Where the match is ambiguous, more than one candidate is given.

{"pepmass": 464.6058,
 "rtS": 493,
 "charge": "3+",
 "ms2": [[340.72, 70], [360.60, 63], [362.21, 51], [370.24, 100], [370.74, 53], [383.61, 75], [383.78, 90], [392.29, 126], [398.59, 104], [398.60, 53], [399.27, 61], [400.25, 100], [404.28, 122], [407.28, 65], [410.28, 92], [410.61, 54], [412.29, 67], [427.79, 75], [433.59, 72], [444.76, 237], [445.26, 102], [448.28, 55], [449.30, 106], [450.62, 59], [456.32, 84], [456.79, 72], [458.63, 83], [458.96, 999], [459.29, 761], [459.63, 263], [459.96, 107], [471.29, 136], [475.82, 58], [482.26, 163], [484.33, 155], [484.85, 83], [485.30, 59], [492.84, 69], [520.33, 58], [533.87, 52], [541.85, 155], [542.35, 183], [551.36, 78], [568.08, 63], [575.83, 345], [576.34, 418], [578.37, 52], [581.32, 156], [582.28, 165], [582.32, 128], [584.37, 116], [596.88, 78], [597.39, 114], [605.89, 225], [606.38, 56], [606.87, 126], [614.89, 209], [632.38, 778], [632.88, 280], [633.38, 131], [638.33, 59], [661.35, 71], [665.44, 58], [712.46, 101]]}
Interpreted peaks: y4 = 482.26; y5 = 581.32; y10²⁺ = 575.83; y11²⁺ = 632.38; b5 = 584.37; b6 = 712.46; b9²⁺ = 484.33; b11²⁺ = 605.89; parent-H2O³⁺ = 458.96
Call: KIARDKVVGKDY (almost certain, 99%)
PTMs: none
Elemental formula: C62H106N18O18
Calculated mass: 1390.7932 Da
Error: +1.7 ppm
Matched intensity: 32%
Cleavages seen: 8 of 11
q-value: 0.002
Order not shown by the fragments: A3-D5, K10-D11

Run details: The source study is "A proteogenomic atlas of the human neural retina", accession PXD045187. Source organism: Homo sapiens. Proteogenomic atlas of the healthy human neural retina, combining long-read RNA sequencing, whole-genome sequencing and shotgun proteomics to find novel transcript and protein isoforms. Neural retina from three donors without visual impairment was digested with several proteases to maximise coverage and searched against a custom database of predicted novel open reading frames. The sample: material: neural retina; clinical group: healthy (no visual impairment). Digestion protease: chymotrypsin. The mass spectrometer was timsTOF Pro 2. Low-resolution MS/MS; allow 0.5 m/z on fragment masses.